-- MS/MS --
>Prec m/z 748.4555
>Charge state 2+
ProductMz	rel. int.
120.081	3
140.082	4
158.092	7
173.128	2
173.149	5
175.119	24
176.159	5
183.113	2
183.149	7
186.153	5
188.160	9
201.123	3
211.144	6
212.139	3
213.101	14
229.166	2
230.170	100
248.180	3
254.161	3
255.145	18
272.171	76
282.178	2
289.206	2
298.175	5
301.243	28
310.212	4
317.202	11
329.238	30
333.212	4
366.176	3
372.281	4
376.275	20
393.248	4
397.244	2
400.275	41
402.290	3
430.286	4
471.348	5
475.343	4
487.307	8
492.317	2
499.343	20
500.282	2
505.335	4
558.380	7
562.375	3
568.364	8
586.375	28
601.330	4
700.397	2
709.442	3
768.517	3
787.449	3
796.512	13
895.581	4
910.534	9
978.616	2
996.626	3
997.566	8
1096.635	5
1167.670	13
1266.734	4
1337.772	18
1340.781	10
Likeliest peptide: [TMT6plex]-VAVSPIVTVEPR (99%)
Backbone bonds with an ion: 9 of 11
Peak assignments: {"230.170": "intact tag", "272.171": "y(2)", "400.275": "b(2)", "329.238": "b(1)", "586.375": "b(4)", "301.243": "a(1)", "175.119": "y(1)", "499.343": "b(3)", "255.145": "y(2)-NH3", "1167.670": "y(11)", "796.512": "b(6)", "910.534": "y(8)", "568.364": "b(4)-H2O", "997.566": "y(9)", "158.092": "y(1)-NH3", "558.380": "a(4)", "183.149": "int PI-CO", "211.144": "int PI", "1096.635": "y(10)", "471.348": "a(3)", "298.175": "int SPI", "310.212": "int PIV", "372.281": "a(2)", "601.330": "y(5)", "895.581": "b(7)", "254.161": "y(2)-H2O", "768.517": "a(6)", "201.123": "int VT", "996.626": "b(8)", "173.128": "int VT-CO", "978.616": "b(8)-H2O", "500.282": "y(4)", "397.244": "int VSPI", "183.113": "int VT-H2O", "700.397": "y(6)"}

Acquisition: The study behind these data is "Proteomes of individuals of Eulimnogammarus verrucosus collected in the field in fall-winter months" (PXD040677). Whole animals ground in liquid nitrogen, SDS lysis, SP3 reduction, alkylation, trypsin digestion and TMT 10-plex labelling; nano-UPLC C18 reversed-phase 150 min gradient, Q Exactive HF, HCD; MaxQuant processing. Sample details: organism: Eulimnogammarus verrucosus; material: whole body; setting: lake littoral, field collected. Enzyme: trypsin. Measurements were performed with Q Exactive HF as the instrument. Processing: isotope clusters collapsed and converted to charge 1; other peaks left as measured.